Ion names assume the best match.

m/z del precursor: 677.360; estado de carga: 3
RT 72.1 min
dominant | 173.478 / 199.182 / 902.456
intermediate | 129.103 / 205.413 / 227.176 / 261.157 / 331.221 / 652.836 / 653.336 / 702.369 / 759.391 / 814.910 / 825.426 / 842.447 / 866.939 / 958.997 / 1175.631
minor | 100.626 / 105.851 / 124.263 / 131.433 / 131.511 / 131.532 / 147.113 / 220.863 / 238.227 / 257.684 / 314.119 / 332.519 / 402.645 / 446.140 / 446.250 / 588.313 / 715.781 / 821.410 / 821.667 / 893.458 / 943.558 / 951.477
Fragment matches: 199.182 is a2, 227.176 is b2, 331.221 is y2, 446.250 is y3, 588.313 is y10++, 652.836 is y11++, 653.336 is y11++ 13C, 702.369 is y12++, 759.391 is y13++, 814.910 is y14-NH3++, 825.426 is y7-NH3, 842.447 is y7, 866.939 is y15++, 893.458 is y16-H2O++, 902.456 is y16++, 958.997 is y17++, 1175.631 is y10
Sequence: IIASQNVEAYVPLADDRR (0.99)
Modifications: none
Chemical formula: C88H144N26O29
Share of listed intensity explained: 68%
Bond coverage: 10 of 17
Protein's organism: Nitratidesulfovibrio vulgaris

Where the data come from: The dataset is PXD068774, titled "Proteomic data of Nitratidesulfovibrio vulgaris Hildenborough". The sample was prepared from Nitratidesulfovibrio vulgaris str. Hildenborough. The sample: strain: Hildenborough DSM 644; material: whole cell pellet; treatment: no sulfamethoxazole; dose: 0 µM; medium: hydrogen, acetate, sulfate; time: day 31, late stationary phase; extract: tryptic digest of crude extract. Digestion was done with trypsin. Instrument = Orbitrap Fusion; fragmentation = HCD.